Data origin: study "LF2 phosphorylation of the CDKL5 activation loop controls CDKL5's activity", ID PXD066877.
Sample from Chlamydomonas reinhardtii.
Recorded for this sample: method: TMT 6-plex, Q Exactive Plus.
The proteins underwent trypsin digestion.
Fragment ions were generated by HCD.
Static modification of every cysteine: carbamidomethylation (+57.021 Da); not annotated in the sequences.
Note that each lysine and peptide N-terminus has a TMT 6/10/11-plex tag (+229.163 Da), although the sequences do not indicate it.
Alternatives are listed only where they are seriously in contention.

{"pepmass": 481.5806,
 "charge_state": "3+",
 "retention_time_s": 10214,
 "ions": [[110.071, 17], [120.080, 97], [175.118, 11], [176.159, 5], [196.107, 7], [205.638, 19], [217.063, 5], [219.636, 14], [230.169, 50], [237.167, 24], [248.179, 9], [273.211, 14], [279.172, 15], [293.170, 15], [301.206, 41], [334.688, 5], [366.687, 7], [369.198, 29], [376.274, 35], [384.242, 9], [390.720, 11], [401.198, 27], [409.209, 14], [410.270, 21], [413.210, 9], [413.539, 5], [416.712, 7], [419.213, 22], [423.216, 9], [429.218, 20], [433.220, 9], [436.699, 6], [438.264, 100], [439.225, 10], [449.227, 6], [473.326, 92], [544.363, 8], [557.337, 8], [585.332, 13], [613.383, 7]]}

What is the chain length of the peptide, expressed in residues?
Number of residues: 8.

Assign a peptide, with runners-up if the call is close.
#1 AHFM(+15.99)S(+79.97)APK (prob. 99%)

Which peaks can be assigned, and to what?
110.071 (immonium H); 120.080 (immonium F); 219.636 (b2++); 230.169 (intact tag); 237.167 (y2++); 273.211 (a1); 293.170 (b3++); 301.206 (b1); 366.687 (b4++); 376.274 (y1); 401.198 (b5-H3PO4++); 410.270 (a2); 438.264 (b2); 473.326 (y2); 544.363 (y3); 557.337 (a3); 585.332 (b3); 613.383 (y4-H3PO4)